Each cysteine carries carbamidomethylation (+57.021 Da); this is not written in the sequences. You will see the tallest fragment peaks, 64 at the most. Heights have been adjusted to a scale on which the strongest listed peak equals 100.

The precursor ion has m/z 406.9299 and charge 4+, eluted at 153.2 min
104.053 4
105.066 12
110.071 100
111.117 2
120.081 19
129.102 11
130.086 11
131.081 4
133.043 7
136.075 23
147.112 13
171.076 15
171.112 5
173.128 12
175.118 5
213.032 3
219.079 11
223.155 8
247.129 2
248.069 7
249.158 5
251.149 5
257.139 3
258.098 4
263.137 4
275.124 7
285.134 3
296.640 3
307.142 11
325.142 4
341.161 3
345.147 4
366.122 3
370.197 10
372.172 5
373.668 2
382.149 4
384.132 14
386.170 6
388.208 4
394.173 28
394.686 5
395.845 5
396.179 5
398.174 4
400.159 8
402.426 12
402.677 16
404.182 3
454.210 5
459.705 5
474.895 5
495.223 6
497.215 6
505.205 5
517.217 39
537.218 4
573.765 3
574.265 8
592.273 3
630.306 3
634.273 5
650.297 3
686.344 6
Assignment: DMHIHHFDPTSCK (0.99)
Elemental formula: C69H101N21O21S2
Mass error: -1.1 ppm
Backbone bonds with an ion: 10 of 12
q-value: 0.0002
Order taken from the database: D1-H3
Peak assignments:
104.05,imm. M
110.07,imm. H
120.08,imm. F
129.10,y1-H2O
130.09,y1-NH3
133.04,imm. C(cam)
147.11,y1
219.08,a2
223.16,int. HI-CO
247.13,int. HH-CO
248.07,int. SC
251.15,int. HI
257.14,int. HF-CO
275.12,int. HH
285.13,int. HF
296.64,y5++
307.14,y2
345.15,b8+++
366.12,b3-H2O
384.13,b3
386.17,b6++
388.21,int. HIH
394.17,y3
400.16,int. HFD
402.43,p-H2O++++
402.68,p-NH3++++
459.71,b7++
495.22,y4
497.22,b4
517.22,b8++
537.22,int. HHFD
574.27,y5-H2O
592.27,y5
634.27,b5

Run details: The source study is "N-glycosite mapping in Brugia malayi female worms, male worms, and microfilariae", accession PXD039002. Sample from Brugia malayi. The study maps N-linked glycosylation sites across the proteome of the filarial parasite Brugia malayi at three host stages: adult female worms, adult male worms and microfilariae. Tryptic peptides were deglycosylated with PNGase F in 18O water, either without enrichment (total) or after Fbs1-GYR enrichment of N-glycopeptides. Each stage sample was a pooled lysate analysed in technical triplicate. Sample details: material: whole worms; time: adult male; treatment: PNGase F deglycosylation in 18O water; extract: total tryptic peptides (no enrichment). Digestion of the proteins employed trypsin. The peptides were measured on Q Exactive.